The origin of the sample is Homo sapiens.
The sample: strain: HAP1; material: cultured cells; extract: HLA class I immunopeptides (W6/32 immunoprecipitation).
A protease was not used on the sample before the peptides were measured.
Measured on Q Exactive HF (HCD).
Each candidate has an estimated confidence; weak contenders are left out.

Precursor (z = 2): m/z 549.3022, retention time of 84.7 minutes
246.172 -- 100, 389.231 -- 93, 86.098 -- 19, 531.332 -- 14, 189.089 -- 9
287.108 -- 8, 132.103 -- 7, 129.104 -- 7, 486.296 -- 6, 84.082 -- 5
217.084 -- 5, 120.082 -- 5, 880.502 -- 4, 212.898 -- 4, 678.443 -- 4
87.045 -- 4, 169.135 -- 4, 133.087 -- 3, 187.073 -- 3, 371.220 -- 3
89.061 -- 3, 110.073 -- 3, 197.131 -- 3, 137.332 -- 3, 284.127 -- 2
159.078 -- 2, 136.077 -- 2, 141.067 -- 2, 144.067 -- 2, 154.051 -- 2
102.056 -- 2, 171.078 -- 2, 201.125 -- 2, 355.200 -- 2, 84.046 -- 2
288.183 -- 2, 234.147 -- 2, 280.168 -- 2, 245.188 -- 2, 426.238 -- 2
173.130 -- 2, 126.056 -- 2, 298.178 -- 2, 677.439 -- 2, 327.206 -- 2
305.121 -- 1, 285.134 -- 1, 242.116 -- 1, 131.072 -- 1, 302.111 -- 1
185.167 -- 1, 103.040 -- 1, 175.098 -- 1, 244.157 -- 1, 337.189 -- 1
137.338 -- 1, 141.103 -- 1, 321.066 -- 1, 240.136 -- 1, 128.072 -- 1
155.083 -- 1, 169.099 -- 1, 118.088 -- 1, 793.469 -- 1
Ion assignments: 132.103 [y1 +L], 245.188 [y2 +L], 486.296 [y5 +PGS], 187.073 [b2 +GE], 284.127 [b3 +P], 159.078 [a2], 242.116 [int(PGS)], 280.168 [int(PVT-H2O)], 298.178 [int(PVT)], 355.200 [int(PGSL)], 426.238 [int(PVTQ)], 84.046 [E-H2O immonium], 86.098 [L/I immonium], 102.056 [E immonium]
Peptide: GEPVTQPGSLL - very strong
Mods: none | Chemical formula: C48H80N12O17 | Calculated mass: 1096.5764 Da | Precursor error: +12.2 ppm | Matched intensity: 14% | Cleavages seen: 5 of 10 | Precursor neutral mass: 1096.590 Da